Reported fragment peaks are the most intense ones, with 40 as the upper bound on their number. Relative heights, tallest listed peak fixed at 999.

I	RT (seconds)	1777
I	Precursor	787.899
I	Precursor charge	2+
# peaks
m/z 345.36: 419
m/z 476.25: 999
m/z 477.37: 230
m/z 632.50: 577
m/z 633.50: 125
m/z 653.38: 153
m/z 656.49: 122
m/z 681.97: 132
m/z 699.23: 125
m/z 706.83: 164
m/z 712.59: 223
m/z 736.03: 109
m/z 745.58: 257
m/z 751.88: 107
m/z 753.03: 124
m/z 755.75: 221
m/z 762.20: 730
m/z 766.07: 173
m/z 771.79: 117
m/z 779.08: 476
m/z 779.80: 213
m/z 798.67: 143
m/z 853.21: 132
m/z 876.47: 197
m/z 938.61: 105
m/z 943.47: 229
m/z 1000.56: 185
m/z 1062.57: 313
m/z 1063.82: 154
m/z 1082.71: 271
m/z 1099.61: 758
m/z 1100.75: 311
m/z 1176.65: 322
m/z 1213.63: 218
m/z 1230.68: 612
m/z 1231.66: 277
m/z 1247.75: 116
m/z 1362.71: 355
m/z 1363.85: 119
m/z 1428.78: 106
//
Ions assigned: 345.36 [y3]; 476.25 [y4]; 477.37 [y4 M+1]; 632.50 [y6]; 633.50 [y6 M+1]; 681.97 [y13++]; 745.58 [y7]; 779.08 [parent-H2O++]; 876.47 [y8]; 943.47 [b9]; 1000.56 [b10]; 1062.57 [y10]; 1099.61 [b11]; 1100.75 [b11 M+1]; 1176.65 [y11]; 1213.63 [b12-NH3]; 1230.68 [b12]; 1231.66 [b12 M+1]; 1247.75 [y12]; 1362.71 [y13]; 1363.85 [y13 M+1]; 1428.78 [b14]
Best hit: VIDANGEMLGVMPTK [99%]
Mods: none
Formula: C67H115N17O22S2
Theoretical neutral mass: 1573.7844 Da
Share of listed intensity explained: 68%
Cleavages seen: 11 of 14
Protein match: Translation initiation factor IF-3 (infC, A0A6N3H199)
Taxon: Eubacterium limosum
Neutral mass: 1573.783 Da
Stretches of unproven order: V1-I2, G6-E7, P13-T14

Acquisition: Organism of origin: Eubacterium limosum. Proteins were subjected to digestion with trypsin. Recorded on Orbitrap Fusion. Low-resolution MS/MS; allow 0.5 m/z on fragment masses.